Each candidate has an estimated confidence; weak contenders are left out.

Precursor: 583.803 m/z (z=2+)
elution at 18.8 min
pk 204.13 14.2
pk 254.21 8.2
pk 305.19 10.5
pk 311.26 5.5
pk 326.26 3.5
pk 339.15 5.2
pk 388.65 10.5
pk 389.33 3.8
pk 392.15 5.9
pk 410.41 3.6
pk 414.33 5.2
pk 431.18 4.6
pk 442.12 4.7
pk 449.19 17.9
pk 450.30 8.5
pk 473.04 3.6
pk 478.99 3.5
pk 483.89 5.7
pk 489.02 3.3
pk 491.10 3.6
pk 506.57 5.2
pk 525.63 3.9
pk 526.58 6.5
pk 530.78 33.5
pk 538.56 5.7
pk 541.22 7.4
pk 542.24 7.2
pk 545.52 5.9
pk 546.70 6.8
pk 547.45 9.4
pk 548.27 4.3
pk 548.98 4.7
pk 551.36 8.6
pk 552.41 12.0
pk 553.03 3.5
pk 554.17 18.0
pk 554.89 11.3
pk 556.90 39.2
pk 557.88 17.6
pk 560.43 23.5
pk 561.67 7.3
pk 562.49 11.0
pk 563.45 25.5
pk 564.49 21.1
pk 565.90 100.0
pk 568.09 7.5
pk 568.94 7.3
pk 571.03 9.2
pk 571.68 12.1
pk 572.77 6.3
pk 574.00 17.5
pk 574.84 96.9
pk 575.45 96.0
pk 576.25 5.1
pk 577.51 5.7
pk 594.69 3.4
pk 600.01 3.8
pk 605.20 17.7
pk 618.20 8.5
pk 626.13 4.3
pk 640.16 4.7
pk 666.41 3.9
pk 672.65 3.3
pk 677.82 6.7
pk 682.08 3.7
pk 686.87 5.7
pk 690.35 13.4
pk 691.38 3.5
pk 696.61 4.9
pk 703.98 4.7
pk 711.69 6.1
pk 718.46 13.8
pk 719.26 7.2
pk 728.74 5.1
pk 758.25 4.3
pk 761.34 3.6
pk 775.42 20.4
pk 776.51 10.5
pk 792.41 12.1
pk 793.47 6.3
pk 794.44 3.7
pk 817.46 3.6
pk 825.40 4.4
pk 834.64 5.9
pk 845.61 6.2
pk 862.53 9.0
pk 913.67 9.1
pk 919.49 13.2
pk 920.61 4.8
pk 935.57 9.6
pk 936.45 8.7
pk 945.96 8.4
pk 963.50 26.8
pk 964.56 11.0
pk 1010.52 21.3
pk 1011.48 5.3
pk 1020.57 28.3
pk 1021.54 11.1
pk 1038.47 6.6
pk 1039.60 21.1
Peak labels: 204.13 y2, 305.19 y3, 392.15 y4, 449.19 y5, 562.49 y6, 1010.52 y10, 254.21 b2, 311.26 b3, 605.20 b5, 718.46 b6, 775.42 b7, 862.53 b8, 963.50 b9, 1020.57 b10, 414.33 a4, 690.35 a6, 574.84 p-H2O 2+, 719.26 b6 isotope, 776.51 b7 isotope, 964.56 b9 isotope, 1011.48 y10 isotope, 1021.54 b10 isotope
First choice: RPGMYIGSTGK
Match confidence: 99%
Elemental formula: C50H83N15O15S; Monoisotopic mass: 1165.5914 Da; Share of listed intensity explained: 31%; Bonds covered: 9 of 10; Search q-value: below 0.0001; From protein: DNA gyrase subunit B (gyrB, A0AAC9QRW3); Taxon: Eubacterium limosum; Measured neutral mass: 1165.591 Da; Order not shown by the fragments: M4-Y5

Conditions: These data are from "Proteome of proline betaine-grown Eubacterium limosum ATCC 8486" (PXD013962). Organism(s): Eubacterium limosum. Experimental condition: strain: ATCC 8486; material: cells; medium: defined medium with 50 mM proline betaine; treatment: growth substrate proline betaine. Digestion of the proteins employed trypsin. MS instrument: Orbitrap Fusion. Fragment tolerance: 0.5 m/z.